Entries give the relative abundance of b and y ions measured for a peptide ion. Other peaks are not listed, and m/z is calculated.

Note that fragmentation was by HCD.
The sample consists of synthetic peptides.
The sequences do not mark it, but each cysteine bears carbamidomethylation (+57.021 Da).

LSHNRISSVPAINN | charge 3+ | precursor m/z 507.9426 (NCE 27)
	[133.061, 3100] = y(1)
	[247.104, 2099] = y(2)
	[448.241, 700] = b(8)²⁺
	[497.775, 3501] = b(9)²⁺
	[528.278, 200] = y(5)
	[546.301, 2199] = b(10)²⁺
	[581.820, 9999] = b(11)²⁺
	[638.362, 1400] = b(12)²⁺
	[661.352, 200] = y(12)²⁺
	[695.383, 700] = b(13)²⁺
	[895.474, 200] = b(8)
	[994.543, 2300] = b(9)
	[1162.633, 700] = b(11)

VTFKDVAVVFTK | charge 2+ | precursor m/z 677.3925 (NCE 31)
	[147.113, 4055] = y(1)
	[201.123, 2973] = b(2)
	[248.160, 6757] = y(2)
	[348.192, 540] = b(3)
	[395.229, 6484] = y(3)
	[430.747, 540] = b(8)²⁺
	[476.287, 810] = b(4)
	[480.282, 540] = b(9)²⁺
	[494.297, 5947] = y(4)
	[503.800, 4323] = y(9)²⁺
	[577.334, 6215] = y(10)²⁺
	[591.314, 2433] = b(5)
	[593.366, 1621] = y(5)
	[627.858, 6484] = y(11)²⁺
	[664.403, 3784] = y(6)
	[690.382, 1621] = b(6)
	[761.419, 2433] = b(7)
	[763.471, 2702] = y(7)
	[860.488, 4865] = b(8)
	[878.498, 9999] = y(8)
	[959.556, 2702] = b(9)
	[1006.593, 4323] = y(9)
	[1106.625, 540] = b(10)
	[1153.662, 2702] = y(10)
	[1254.709, 270] = y(11)

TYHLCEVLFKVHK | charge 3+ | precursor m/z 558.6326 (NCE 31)
	[147.113, 3401] = y(1)
	[256.171, 200] = y(4)²⁺
	[265.118, 1700] = b(2)
	[284.172, 4399] = y(2)
	[329.705, 1700] = y(5)²⁺
	[338.150, 400] = b(5)²⁺
	[383.240, 2900] = y(3)
	[386.247, 2400] = y(6)²⁺
	[402.177, 6498] = b(3)
	[402.671, 2400] = b(6)²⁺
	[435.782, 1800] = y(7)²⁺
	[452.205, 1200] = b(7)²⁺
	[500.303, 100] = y(8)²⁺
	[508.747, 200] = b(8)²⁺
	[511.335, 3401] = y(4)
	[515.261, 2099] = b(4)
	[580.318, 2400] = y(9)²⁺
	[636.860, 4499] = y(10)²⁺
	[658.404, 9101] = y(5)
	[675.292, 1600] = b(5)
	[695.863, 400] = b(11)²⁺
	[705.390, 9999] = y(11)²⁺
	[764.392, 1200] = b(12)²⁺
	[771.488, 5600] = y(6)
	[786.921, 400] = y(12)²⁺
	[804.334, 7299] = b(6)
	[870.556, 900] = y(7)
	[903.403, 4799] = b(7)
	[999.599, 700] = y(8)
	[1016.487, 1200] = b(8)
	[1159.629, 1100] = y(9)
	[1163.555, 500] = b(9)
	[1272.713, 200] = y(10)
	[1390.719, 200] = b(11)